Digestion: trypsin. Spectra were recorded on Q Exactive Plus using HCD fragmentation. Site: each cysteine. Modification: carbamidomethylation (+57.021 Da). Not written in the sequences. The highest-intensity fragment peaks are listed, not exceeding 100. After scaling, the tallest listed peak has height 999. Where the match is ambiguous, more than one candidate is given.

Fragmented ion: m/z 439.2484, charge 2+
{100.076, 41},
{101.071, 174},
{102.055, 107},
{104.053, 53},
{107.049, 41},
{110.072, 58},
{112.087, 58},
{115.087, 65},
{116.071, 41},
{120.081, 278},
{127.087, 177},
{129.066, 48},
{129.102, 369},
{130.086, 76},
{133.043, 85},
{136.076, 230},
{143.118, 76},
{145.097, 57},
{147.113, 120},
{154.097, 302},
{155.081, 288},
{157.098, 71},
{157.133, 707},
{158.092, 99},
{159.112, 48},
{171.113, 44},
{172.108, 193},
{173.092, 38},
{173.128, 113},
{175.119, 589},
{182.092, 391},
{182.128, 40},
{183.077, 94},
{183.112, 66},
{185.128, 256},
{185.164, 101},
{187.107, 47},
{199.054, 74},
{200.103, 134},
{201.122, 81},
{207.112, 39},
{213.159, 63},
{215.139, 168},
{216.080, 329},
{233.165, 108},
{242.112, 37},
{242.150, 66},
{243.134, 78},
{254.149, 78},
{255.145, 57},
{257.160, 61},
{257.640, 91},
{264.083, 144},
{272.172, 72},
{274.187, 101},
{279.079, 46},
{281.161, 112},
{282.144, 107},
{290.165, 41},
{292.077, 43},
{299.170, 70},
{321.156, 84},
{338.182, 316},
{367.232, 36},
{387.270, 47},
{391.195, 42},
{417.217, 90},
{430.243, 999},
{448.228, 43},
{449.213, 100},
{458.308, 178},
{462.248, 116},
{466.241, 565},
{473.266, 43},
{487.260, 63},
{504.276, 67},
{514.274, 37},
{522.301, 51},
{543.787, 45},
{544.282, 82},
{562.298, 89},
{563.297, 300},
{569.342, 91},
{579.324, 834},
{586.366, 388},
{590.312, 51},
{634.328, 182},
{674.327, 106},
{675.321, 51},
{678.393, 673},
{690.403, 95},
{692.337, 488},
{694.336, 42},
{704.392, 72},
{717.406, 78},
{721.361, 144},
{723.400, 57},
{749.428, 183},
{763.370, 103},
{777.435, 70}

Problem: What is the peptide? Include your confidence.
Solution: QAVLQYR
Reliability: confident

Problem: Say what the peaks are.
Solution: parent-H2O++ 430.243 | y_4 579.324 | y_5 678.393 | y_1 175.119 | y_3 466.241 | b_2-H2O 182.092 | y_2 338.182 | Imm-Y 136.076 | a_2 172.108 | y_6 749.428 | a_1 101.071 | b_2 200.103 | b_3-H2O 281.161 | b_3-NH3 282.144 | VL-CO internal 185.164 | y_3-NH3 449.213 | y_1-NH3 158.092 | b_2-NH3 183.077 | y_4-NH3 562.298 | y_2-NH3 321.156 | AV-CO internal 143.118 | b_3 299.170 | LQ internal 242.150 | VL internal 213.159 | Imm-R-NH3 112.087 | b_5-H2O 522.301 | AV internal 171.113 | y_3-H2O 448.228 | y_4++ 290.165